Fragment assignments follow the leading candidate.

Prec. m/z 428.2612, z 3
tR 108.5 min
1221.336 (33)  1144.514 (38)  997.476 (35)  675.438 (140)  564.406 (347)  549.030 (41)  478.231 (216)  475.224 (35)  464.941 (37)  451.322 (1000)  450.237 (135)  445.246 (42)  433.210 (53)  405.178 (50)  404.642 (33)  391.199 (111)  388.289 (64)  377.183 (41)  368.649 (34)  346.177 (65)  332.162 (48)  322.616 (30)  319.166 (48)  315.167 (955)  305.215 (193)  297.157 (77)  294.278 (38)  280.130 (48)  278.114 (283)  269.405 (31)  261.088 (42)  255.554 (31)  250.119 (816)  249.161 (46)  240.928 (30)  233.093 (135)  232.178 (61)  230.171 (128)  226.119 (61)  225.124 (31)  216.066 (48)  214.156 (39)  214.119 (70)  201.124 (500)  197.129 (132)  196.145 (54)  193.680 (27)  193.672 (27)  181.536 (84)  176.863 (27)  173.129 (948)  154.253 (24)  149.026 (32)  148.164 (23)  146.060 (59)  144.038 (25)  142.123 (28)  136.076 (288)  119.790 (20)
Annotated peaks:
y1 451.32
y2 564.41
b2 201.12
b3 315.17
b4 478.23
y3-NH3 675.44
b3-H2O 297.16
a2 173.13
a4 450.24
int. VN 214.12
int. NY-CO 250.12
int. NY 278.11
int. VNY 377.18
int. NYI 391.20
imm Y 136.08
intact tag 305.22
Ranking:
#1 TVNYIQLK(tmtpro), very high, 98%
Molecular formula: C53[13C]7H100N12[15N]2O16 | Theoretical neutral mass: 1281.7617 Da | Explained intensity: 75% | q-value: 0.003 | Protein's organism: Mus musculus

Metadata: The biological material was derived from Mus musculus. The sample: strain: Ts65Dn x B6C3F1 offspring; material: cerebral cortex synaptic fraction; extract: Triton-insoluble synaptic fraction. Proteins were subjected to digestion with trypsin. Instrument used: Orbitrap Fusion.